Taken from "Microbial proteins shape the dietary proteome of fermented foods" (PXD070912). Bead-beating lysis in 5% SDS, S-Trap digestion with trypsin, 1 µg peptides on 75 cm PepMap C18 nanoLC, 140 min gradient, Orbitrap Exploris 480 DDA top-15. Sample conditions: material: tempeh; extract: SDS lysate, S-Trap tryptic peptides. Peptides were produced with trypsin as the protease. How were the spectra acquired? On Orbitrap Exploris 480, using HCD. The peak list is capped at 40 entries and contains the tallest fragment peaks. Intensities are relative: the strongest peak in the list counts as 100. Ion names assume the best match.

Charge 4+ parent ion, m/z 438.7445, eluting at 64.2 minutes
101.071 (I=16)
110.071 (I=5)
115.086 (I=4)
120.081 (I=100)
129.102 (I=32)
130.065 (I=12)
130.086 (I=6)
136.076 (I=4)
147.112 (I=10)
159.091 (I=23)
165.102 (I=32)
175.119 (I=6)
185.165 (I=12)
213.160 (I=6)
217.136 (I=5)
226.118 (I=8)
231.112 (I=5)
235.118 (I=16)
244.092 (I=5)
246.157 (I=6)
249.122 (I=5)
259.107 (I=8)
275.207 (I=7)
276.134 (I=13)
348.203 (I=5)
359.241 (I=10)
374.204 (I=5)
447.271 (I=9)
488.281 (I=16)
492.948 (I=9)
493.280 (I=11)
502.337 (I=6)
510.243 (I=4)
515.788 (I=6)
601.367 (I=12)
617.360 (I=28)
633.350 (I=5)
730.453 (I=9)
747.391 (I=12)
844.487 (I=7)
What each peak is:
* 147.112 = y1
* 275.207 = y2
* 502.337 = y4
* 617.360 = y5
* 844.487 = y7
* 515.788 = y8++
* 492.948 = y12+++
* 276.134 = b2
* 510.243 = b4
* 129.102 = y1-H2O
* 130.086 = y1-NH3
* 259.107 = b2-NH3
* 185.165 = internal LV-CO
* 213.160 = internal LV
* 226.118 = internal QP
* 235.118 = internal PH
* 244.092 = internal DQ
* 348.203 = internal PHL
* 447.271 = internal PHLV
* 633.350 = internal PHLVW
* 747.391 = internal PHLVWN
* 101.071 = immonium Q
* 110.071 = immonium H
* 120.081 = immonium F
* 159.091 = immonium W
* 493.280 = y12+++ isotope
Possible peptides: {"FQPHLVWNIDQVKK": "99%"}
Explained intensity: 73%
Observed mass: 1750.949 Da
Residues the ladder does not order: F1-Q2, P3-H4, L5-V6, N8-I9, Q11-V12